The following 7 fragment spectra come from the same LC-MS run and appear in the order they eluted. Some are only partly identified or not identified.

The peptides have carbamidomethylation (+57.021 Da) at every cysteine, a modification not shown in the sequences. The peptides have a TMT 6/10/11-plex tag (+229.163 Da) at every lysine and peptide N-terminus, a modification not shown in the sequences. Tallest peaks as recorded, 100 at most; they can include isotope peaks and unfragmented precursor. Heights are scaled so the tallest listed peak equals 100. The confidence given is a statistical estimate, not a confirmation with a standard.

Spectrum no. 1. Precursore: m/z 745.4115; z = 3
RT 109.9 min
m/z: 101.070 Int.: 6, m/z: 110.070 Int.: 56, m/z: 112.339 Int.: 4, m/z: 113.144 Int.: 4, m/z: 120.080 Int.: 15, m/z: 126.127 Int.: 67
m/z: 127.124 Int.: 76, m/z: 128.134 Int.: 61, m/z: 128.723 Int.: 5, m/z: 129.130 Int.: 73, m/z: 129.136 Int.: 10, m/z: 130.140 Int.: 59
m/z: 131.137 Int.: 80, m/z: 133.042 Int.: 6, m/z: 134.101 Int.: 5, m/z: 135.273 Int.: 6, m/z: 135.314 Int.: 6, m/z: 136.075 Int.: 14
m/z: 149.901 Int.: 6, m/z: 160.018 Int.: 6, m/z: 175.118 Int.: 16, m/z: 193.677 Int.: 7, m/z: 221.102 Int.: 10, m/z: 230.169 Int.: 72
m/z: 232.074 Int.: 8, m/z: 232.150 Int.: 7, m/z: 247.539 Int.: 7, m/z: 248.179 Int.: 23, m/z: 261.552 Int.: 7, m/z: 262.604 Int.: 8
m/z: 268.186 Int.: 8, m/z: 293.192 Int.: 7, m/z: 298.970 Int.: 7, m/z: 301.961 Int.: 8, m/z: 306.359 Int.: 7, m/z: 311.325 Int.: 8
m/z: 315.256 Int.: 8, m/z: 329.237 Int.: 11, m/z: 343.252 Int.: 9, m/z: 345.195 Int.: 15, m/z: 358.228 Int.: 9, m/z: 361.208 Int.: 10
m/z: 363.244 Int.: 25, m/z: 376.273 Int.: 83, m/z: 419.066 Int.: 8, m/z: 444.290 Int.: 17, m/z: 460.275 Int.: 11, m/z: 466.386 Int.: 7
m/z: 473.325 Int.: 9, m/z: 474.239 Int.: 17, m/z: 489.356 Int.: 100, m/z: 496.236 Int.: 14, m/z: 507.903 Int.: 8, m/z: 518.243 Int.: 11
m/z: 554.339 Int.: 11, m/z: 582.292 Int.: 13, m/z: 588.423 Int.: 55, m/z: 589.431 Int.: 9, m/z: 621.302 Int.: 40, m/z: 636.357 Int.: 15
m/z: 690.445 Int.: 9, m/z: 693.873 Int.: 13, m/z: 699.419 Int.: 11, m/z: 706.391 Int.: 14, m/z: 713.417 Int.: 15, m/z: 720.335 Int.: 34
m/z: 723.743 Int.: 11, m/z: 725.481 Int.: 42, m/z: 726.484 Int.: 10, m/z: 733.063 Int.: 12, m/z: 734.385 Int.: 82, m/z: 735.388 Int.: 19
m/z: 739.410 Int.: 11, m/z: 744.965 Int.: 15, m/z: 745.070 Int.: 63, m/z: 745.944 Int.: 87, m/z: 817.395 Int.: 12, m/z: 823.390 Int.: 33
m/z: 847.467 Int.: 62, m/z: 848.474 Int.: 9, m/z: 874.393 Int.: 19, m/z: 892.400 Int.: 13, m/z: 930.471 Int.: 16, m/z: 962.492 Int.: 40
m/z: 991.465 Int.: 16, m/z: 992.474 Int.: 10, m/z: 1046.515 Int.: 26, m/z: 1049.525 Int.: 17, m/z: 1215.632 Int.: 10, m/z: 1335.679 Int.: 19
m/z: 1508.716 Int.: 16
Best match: DEFLIN(deam)SQTTEHVIK as its M+1 isotope [high, 90%]
Peak identities:
mz,ion
101.070,Imm-Q
110.070,Imm-H
120.080,Imm-F
126.127,tag reporter
127.124,tag reporter
128.134,tag reporter
129.130,tag reporter
129.136,tag reporter
130.140,tag reporter
131.137,tag reporter
230.169,intact tag
345.195,b1
363.244,y4^2
376.273,y1
474.239,b2
489.356,y2
588.423,y3
589.431,y3 iso1
621.302,b3
636.357,y9^2
693.873,y10^2
706.391,a4
725.481,y4
726.484,y4 iso1
734.385,b4
735.388,b4 iso1
745.070,precursor^3
823.390,b12^2
847.467,b5
848.474,b5 iso1
962.492,b6
1049.525,b7
1508.716,b11

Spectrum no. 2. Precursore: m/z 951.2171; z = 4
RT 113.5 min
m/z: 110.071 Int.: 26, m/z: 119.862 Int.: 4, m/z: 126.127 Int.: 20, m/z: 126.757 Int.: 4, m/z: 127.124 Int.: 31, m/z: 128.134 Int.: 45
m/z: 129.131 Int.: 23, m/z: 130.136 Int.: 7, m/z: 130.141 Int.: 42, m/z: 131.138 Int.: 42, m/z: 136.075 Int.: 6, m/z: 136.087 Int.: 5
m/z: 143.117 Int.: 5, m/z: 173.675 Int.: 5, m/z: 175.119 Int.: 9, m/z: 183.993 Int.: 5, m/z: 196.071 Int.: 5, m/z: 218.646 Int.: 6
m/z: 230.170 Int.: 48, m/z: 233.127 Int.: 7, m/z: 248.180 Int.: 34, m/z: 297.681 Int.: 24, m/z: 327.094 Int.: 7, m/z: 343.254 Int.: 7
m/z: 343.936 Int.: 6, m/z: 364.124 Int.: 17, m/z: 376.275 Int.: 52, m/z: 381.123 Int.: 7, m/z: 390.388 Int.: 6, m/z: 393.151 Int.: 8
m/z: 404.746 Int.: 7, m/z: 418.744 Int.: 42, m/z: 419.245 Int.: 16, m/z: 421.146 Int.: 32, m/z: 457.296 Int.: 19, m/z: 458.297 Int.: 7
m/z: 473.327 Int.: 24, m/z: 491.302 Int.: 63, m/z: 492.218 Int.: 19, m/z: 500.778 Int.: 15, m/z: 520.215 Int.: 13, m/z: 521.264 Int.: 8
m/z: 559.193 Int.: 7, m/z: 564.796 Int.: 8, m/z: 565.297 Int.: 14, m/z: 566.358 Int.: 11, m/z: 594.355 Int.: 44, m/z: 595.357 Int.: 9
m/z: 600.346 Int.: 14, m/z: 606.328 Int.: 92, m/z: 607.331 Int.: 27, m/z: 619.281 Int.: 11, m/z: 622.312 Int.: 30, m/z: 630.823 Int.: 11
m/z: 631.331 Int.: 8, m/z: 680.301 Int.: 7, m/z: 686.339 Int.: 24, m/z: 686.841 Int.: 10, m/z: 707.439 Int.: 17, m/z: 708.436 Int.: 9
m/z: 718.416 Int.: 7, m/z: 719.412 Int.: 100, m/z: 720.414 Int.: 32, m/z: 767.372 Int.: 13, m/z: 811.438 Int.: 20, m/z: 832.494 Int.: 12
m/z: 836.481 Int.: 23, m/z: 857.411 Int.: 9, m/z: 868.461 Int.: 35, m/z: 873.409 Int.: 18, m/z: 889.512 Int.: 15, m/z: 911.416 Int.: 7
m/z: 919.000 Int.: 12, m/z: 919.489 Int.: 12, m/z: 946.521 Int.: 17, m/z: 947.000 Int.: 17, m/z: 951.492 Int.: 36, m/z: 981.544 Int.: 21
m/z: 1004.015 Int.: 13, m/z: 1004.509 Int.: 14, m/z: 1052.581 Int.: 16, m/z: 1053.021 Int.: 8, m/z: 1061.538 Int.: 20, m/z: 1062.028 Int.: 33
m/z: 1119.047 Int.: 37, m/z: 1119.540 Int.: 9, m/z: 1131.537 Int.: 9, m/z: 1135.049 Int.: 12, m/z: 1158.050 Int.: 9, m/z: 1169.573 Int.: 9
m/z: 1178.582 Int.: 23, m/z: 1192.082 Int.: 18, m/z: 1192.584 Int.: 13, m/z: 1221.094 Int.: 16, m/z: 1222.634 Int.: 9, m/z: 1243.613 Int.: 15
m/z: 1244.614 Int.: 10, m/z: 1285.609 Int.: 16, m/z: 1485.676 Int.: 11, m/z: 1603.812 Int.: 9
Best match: INHLEYEDQYKDDN(deam)FGEGNDGGILDDK [low, 50%]; else INHLEYEDQYKDDNFGEGNDGGILDDK as its M+1 isotope [low, 40%]
Peak identities (best match):
mz,ion
110.071,Imm-H
126.127,tag reporter
127.124,tag reporter
128.134,tag reporter
129.131,tag reporter
130.136,tag reporter
130.141,tag reporter
131.138,tag reporter
136.075,Imm-Y
230.170,intact tag
297.681,b3^2
343.254,b1
376.275,y1
418.744,b5^2
419.245,b5^2 iso1
457.296,b2
458.297,b2 iso1
491.302,y2
564.796,b7^2
566.358,a3
594.355,b3
595.357,b3 iso1
606.328,y3
607.331,y3 iso1
622.312,b8^2
686.339,b9^2
686.841,b9^2 iso1
707.439,b4
708.436,b4 iso1
719.412,y4
720.414,y4 iso1
832.494,y5
836.481,b5
857.411,b17^3
889.512,y6
1004.015,b12^2
1004.509,b12^2 iso1
1053.021,b13-17^2
1119.047,b14^2
1119.540,b14^2 iso1
1221.094,b16^2
1243.613,b8
1244.614,b8 iso1
1285.609,b17^2
1485.676,b22^2

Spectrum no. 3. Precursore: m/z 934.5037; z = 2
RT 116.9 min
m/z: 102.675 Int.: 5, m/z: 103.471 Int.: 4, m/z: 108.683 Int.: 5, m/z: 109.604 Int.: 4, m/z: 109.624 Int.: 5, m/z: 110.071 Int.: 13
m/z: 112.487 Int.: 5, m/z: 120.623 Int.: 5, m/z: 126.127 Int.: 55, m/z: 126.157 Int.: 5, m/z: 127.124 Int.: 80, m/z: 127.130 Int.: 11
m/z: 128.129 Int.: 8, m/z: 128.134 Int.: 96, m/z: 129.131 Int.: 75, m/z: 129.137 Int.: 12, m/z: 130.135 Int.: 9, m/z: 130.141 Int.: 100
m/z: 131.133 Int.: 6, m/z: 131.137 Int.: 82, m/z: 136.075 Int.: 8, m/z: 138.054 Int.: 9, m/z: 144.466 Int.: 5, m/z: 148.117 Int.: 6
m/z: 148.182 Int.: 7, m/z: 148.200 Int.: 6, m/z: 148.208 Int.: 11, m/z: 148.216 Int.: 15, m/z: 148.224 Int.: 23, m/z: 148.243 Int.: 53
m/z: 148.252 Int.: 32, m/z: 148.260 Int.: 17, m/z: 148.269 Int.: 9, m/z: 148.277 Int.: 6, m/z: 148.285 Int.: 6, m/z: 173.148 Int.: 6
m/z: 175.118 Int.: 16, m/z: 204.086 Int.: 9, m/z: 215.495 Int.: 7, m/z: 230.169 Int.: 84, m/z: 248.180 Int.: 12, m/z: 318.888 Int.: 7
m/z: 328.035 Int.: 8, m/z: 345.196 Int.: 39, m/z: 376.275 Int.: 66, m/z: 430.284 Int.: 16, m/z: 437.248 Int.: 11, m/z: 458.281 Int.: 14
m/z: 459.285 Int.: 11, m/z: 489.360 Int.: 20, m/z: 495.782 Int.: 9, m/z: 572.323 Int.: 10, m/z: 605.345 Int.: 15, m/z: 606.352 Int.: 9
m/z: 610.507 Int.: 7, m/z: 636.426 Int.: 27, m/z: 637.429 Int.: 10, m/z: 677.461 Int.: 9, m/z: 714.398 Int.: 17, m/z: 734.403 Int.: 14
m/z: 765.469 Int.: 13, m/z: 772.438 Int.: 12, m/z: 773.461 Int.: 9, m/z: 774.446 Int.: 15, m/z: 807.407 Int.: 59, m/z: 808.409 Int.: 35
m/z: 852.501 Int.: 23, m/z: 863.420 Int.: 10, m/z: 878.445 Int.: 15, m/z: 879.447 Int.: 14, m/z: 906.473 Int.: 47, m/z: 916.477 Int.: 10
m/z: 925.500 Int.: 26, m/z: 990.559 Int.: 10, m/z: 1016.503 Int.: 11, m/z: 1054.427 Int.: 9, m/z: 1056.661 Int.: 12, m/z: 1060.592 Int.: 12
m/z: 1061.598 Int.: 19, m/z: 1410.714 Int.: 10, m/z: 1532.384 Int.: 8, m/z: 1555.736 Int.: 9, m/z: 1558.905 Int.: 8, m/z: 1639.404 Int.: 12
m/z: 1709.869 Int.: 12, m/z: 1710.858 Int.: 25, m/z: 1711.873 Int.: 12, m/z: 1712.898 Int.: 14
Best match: DLFSDAHSEFLK as its M+1 isotope [very high, 99%]
Peak identities:
mz,ion
110.071,Imm-H
126.127,tag reporter
127.124,tag reporter
127.130,tag reporter
128.129,tag reporter
128.134,tag reporter
129.131,tag reporter
129.137,tag reporter
130.135,tag reporter
130.141,tag reporter
131.133,tag reporter
131.137,tag reporter
230.169,intact tag
345.196,b1
376.275,y1
430.284,a2
458.281,b2
489.360,y2
605.345,b3
606.352,b3 iso1
636.426,y3
637.429,y3 iso1
765.469,y4
807.407,b5
808.409,b5 iso1
852.501,y5
878.445,b6
879.447,b6 iso1
1060.592,y7
1061.598,y7 iso1

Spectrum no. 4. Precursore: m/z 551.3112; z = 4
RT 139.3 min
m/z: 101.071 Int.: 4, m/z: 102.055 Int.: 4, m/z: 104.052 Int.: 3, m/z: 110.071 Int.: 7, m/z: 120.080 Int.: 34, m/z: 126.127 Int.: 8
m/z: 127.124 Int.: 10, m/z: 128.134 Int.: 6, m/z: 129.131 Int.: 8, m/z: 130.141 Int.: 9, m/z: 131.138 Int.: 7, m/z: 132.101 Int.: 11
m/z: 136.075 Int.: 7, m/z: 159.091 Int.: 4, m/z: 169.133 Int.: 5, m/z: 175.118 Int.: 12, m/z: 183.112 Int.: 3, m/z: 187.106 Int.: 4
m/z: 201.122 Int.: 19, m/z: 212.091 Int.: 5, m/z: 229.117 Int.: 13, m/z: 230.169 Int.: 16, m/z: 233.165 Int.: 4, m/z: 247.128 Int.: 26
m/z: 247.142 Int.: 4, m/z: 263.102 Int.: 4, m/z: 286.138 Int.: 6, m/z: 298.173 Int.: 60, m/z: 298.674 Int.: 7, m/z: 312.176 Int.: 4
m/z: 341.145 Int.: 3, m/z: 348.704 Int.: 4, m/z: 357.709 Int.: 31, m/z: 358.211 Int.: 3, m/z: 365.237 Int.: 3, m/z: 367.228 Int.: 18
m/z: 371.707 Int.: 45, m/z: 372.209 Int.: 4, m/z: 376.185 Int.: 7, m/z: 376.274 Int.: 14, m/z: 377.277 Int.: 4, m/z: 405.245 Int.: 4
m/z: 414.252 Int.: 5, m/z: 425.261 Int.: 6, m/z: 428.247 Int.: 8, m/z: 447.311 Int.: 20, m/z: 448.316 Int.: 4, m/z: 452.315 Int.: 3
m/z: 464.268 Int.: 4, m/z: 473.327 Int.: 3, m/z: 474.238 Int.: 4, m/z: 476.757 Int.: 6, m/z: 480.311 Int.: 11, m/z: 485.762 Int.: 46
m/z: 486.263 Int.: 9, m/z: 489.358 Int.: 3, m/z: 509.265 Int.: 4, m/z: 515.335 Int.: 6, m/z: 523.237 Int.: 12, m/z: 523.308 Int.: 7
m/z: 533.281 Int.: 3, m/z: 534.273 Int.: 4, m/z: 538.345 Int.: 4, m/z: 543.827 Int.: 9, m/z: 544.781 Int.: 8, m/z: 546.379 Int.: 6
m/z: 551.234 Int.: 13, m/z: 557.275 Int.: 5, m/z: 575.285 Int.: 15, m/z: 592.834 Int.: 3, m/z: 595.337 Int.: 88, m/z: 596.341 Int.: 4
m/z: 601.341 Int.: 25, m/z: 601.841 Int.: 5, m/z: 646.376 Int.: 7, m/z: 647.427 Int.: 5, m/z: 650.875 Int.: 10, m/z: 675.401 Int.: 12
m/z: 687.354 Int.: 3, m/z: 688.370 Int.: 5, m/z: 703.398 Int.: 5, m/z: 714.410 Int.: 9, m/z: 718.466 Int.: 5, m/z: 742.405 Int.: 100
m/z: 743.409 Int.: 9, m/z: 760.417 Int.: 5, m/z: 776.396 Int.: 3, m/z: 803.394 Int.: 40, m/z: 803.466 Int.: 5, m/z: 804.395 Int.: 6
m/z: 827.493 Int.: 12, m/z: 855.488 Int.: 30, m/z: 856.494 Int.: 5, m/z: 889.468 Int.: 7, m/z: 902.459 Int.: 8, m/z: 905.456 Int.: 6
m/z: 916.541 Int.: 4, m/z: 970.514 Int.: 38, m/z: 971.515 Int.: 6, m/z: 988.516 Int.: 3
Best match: DETLDVVN(deam)GLLQHILHR [high, 90%]
Peak identities:
mz,ion
101.071,Imm-Q
102.055,Imm-E
110.071,Imm-H
126.127,tag reporter
127.124,tag reporter
128.134,tag reporter
129.131,tag reporter
130.141,tag reporter
131.138,tag reporter
175.118,y1
230.169,intact tag
312.176,y2
425.261,y3
474.238,b2
538.345,y4
543.827,y9^2
557.275,b3-18
575.285,b3
592.834,y10-17^2
601.341,y10^2
601.841,y10^2 iso1
650.875,y11^2
675.401,y5
688.370,b4
803.394,b5
803.466,y6
804.395,b5 iso1
889.468,b14^2
902.459,b6
916.541,y7

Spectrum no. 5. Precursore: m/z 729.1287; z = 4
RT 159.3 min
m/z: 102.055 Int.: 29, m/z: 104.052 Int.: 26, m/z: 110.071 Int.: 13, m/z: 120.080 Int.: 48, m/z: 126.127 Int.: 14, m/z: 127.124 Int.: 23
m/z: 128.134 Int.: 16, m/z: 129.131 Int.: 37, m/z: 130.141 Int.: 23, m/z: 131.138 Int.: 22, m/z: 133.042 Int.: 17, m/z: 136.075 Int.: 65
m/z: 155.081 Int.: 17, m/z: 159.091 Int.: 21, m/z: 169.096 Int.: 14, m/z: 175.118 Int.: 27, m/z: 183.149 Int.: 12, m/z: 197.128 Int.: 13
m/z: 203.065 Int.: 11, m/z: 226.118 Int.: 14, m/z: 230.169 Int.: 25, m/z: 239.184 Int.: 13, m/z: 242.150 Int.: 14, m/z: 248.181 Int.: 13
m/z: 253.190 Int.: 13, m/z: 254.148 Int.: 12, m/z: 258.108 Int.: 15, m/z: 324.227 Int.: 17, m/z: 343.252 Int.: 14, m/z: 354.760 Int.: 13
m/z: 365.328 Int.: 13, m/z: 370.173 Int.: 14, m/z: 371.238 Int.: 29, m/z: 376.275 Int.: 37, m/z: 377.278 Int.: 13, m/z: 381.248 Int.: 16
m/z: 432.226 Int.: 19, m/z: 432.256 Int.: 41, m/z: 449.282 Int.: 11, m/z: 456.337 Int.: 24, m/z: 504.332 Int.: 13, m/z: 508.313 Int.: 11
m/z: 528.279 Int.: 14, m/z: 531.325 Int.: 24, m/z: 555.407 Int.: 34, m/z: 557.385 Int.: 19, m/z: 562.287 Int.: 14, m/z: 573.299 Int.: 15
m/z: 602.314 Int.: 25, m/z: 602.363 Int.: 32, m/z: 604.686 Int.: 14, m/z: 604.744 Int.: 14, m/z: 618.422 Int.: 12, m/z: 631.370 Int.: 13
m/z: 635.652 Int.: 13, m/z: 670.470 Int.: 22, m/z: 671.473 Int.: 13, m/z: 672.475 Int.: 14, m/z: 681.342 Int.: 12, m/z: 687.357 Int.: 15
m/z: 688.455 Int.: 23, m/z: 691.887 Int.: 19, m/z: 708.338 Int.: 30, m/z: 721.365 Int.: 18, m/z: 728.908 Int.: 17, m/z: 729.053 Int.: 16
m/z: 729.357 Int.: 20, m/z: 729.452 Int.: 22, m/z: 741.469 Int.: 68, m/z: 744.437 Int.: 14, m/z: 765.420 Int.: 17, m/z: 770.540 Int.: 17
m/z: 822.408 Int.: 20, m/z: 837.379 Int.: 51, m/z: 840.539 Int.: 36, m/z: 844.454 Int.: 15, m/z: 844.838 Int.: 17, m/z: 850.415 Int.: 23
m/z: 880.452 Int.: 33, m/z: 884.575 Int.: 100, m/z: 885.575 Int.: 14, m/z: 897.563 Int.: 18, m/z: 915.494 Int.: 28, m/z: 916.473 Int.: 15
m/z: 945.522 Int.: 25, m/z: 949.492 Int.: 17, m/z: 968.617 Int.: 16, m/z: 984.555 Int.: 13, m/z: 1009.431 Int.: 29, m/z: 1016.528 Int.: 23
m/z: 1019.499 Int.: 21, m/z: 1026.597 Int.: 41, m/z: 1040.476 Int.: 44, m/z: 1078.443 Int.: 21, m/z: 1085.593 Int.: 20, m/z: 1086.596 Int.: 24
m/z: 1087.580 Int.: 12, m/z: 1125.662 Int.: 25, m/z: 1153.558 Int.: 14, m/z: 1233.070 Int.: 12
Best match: ILVEGVGEVQEYVDICDYAVGLSR as its M+1 isotope [very high, 99%]
Peak identities:
mz,ion
102.055,Imm-E
126.127,tag reporter
127.124,tag reporter
128.134,tag reporter
129.131,tag reporter
130.141,tag reporter
131.138,tag reporter
133.042,Imm-C(cam)
136.075,Imm-Y
175.118,y1
230.169,intact tag
343.252,b1
432.256,y4
456.337,b2
531.325,y5
555.407,b3
602.363,y6
741.469,b5
765.420,y7
840.539,b6
880.452,y8
897.563,b7
1026.597,b8
1040.476,y9
1125.662,b9
1153.558,y10

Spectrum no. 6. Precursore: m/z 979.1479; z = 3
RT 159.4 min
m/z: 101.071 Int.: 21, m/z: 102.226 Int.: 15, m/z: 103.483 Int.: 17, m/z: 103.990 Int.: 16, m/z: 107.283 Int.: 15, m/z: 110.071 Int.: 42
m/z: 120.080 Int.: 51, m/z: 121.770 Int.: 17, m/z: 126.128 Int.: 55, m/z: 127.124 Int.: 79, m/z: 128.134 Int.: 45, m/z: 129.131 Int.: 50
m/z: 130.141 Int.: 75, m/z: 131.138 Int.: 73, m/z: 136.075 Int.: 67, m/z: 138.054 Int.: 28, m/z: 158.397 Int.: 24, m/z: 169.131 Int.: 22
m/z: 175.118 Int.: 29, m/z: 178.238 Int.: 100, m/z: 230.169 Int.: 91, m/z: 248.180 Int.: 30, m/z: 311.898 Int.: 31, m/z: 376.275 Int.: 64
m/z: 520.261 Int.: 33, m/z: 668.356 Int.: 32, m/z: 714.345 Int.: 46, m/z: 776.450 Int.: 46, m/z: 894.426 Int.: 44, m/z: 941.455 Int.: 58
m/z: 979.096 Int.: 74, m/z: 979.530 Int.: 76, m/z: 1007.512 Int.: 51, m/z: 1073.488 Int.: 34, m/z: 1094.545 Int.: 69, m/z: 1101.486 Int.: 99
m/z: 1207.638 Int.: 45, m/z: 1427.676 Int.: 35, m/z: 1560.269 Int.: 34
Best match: YFTQGN(deam)CVNLTEALSLYEEQLGR [moderate, 80%]; else YFTQ(deam)GNCVNLTEALSLYEEQLGR [very low, 5%]
Peak identities (best match):
mz,ion
101.071,Imm-Q
120.080,Imm-F
126.128,tag reporter
127.124,tag reporter
128.134,tag reporter
129.131,tag reporter
130.141,tag reporter
131.138,tag reporter
136.075,Imm-Y
175.118,y1
230.169,intact tag
714.345,y6-17
894.426,y7
941.455,b6
1007.512,y8
1073.488,a7
1094.545,y9
1101.486,b7
1207.638,y10
1427.676,b10

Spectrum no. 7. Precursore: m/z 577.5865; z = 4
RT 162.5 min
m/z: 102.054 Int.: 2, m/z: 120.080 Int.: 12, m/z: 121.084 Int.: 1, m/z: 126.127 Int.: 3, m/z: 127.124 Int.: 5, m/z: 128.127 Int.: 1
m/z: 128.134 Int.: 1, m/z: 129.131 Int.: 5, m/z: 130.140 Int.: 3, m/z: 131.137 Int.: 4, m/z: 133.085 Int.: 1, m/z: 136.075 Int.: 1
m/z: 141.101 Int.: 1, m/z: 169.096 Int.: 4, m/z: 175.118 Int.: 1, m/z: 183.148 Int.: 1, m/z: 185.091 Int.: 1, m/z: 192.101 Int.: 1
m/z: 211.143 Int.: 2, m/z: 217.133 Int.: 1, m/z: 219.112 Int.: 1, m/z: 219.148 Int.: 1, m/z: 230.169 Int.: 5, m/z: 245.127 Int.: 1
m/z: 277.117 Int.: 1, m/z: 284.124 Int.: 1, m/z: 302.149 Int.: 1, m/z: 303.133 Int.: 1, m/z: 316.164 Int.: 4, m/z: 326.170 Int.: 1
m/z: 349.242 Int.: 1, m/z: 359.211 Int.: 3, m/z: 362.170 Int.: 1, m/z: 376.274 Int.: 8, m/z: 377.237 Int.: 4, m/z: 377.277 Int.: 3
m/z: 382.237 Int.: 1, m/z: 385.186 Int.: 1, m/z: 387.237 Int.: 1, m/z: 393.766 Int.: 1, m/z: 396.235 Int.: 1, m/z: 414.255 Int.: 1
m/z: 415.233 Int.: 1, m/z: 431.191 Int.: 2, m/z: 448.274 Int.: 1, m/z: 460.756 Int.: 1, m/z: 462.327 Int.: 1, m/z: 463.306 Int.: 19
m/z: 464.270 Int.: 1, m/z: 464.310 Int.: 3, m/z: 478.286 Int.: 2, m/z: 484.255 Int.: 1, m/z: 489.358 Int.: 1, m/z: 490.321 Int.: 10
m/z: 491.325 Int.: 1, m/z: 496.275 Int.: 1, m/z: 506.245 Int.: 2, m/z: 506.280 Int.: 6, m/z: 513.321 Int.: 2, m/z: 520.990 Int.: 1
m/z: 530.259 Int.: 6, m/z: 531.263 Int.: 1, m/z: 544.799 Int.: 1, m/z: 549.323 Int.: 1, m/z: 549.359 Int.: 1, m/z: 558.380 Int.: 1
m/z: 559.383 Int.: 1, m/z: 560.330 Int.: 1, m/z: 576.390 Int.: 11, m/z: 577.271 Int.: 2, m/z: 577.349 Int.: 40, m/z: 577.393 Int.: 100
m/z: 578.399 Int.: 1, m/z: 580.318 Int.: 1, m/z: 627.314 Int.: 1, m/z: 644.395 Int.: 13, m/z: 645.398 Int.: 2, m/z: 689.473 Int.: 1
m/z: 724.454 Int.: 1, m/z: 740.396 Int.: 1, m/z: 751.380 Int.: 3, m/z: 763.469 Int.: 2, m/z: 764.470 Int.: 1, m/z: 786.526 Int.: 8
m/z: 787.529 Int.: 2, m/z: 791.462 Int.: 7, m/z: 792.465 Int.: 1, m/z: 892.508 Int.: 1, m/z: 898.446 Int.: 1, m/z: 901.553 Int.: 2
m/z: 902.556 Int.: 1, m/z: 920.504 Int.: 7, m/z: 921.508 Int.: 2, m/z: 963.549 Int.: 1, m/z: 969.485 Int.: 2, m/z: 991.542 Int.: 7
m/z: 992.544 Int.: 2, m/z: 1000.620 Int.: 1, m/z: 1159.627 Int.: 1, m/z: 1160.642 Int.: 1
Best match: FLPGFEAPAFVDPLLSK as its M+1 isotope [very high, 99%]
Peak identities:
mz,ion
102.054,Imm-E
120.080,Imm-F
121.084,Imm-F iso1
126.127,tag reporter
127.124,tag reporter
128.127,tag reporter
128.134,tag reporter
129.131,tag reporter
130.140,tag reporter
131.137,tag reporter
141.101,internal AP-28
169.096,internal AP
183.148,internal LP-28
211.143,internal LP
219.112,internal AF
230.169,intact tag
277.117,internal FE
302.149,internal PGF
316.164,internal PAF
326.170,internal DPL
349.242,a1
362.170,internal FVD
376.274,y1
377.237,b1
377.277,y1 iso1
393.766,y5^2
415.233,internal LPGF
431.191,internal PGFE
462.327,a2
463.306,y2
464.310,y2 iso1
490.321,b2
491.325,b2 iso1
530.259,internal PAFVD
531.263,internal PAFVD iso1
558.380,y3-18
559.383,a3
627.314,internal PAFVDP
644.395,b4
645.398,b4 iso1
689.473,y4
763.469,a5
764.470,a5 iso1
786.526,y5
787.529,y5 iso1
791.462,b5
792.465,b5 iso1
892.508,a6
901.553,y6
902.556,y6 iso1
920.504,b6
921.508,b6 iso1
963.549,a7
991.542,b7
992.544,b7 iso1
1000.620,y7
1159.627,b9

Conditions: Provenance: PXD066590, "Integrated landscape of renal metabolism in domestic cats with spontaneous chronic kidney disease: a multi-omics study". Derived from Felis catus. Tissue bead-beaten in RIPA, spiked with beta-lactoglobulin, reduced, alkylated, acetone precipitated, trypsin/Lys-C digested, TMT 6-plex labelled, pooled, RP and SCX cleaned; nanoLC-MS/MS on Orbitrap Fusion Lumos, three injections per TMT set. Recorded for this sample: material: kidney cortex. Protease: trypsin. Mass spectrometer: Orbitrap Fusion Lumos.